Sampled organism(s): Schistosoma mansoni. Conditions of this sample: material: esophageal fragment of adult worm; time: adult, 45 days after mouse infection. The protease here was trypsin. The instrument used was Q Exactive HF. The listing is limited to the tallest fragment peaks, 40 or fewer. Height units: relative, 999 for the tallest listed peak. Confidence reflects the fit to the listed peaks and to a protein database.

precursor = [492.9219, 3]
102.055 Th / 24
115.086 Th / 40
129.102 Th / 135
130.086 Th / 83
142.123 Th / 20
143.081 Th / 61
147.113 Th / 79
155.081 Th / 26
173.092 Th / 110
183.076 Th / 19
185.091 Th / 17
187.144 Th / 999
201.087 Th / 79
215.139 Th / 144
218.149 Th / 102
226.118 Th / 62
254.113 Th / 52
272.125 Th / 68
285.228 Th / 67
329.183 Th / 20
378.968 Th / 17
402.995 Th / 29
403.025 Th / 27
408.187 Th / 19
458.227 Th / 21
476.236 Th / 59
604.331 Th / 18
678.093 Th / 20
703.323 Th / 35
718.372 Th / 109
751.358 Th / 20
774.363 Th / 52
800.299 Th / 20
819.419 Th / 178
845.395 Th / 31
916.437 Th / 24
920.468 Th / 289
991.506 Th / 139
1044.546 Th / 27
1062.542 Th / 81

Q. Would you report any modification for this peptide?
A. None to report.

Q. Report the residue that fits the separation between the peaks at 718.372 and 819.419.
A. It works out to 101.047, which fits threonine (T) (residue mass 101.048).

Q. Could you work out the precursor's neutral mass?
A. Evaluating 3 × (m/z − 1.00728) gives 1475.744 Da.

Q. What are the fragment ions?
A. 147.113 y1 +K | 218.149 y2 +A | 476.236 y4 +EE | 604.331 y5 +K | 718.372 y6 +N | 819.419 y7 +T | 920.468 y8 +T | 991.506 y9 +A | 1062.542 y10 +A | 215.139 b2 +TL | 129.102 y1-H2O | 130.086 y1-NH3 | 329.183 y3-H2O | 458.227 y4-H2O | 187.144 a2 | 115.086 internal AA-CO | 143.081 internal AA | 155.081 internal AT-H2O | 173.092 internal AT | 183.076 internal EA-H2O | 201.087 internal EA | 254.113 internal EAA-H2O | 272.125 internal EAA | 102.055 imm E

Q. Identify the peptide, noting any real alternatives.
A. TLEAAATTNKEEAK - 99%

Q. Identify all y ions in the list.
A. y1, y2, y4, y5, y6, y7, y8, y9 and y10.

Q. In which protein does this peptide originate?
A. Dynein heavy chain, cytoplasmic (A0A3Q0KQP0), residues 3491 to 3504; the same sequence is also encoded elsewhere (other genes: 1).